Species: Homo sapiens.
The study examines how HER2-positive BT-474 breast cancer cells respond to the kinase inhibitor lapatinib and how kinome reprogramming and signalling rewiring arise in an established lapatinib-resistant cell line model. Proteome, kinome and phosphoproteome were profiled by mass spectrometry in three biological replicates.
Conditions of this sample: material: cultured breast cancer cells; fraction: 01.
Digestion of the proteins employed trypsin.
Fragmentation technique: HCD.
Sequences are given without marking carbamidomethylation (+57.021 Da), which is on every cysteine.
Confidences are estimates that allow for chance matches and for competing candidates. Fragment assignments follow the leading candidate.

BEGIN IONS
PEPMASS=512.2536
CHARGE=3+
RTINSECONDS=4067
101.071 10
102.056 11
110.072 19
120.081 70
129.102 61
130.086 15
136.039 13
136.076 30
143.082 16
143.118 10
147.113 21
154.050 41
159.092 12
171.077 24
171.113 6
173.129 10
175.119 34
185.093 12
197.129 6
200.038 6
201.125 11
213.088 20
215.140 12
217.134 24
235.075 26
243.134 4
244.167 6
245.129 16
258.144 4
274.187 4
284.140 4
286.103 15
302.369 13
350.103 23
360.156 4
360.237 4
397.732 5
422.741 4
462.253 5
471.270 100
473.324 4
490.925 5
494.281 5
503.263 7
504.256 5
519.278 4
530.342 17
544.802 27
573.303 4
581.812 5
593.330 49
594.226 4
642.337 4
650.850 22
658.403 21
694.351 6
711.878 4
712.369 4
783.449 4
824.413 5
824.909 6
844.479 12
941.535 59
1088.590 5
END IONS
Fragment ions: immonium Q 101.071 | immonium F 120.081 | immonium W 159.092 | b2-CH4SO 171.077 | y1 175.119 | internal DP-CO 185.093 | internal DP 213.088 | internal PF-CO 217.134 | b2 235.075 | internal PF 245.129 | y2 274.187 | internal PW 284.140 | b3-CH4SO 286.103 | b3 350.103 | internal DPF 360.156 | y6++ 422.741 | y7++ 471.270 | precursor-CH4SO+++ 490.925 | y4 530.342 | y8++ 544.802 | y9++ 593.330 | b5 594.226 | y10-NH3++ 642.337 | y10++ 650.850 | y5 658.403 | y6 844.479 | y7 941.535 | y8 1088.590
Top candidate: SM[+15.9949]DPFPWQQKVR
Posterior probability: 99%
PTMs: oxidation on M2
Elemental formula: C69H103N19O19S
Theoretical neutral mass: 1533.7398 Da
Precursor error: -0.6 ppm
Neutral mass: 1533.739 Da
Order not fixed by the main ion series: S1-M2, Q9-K10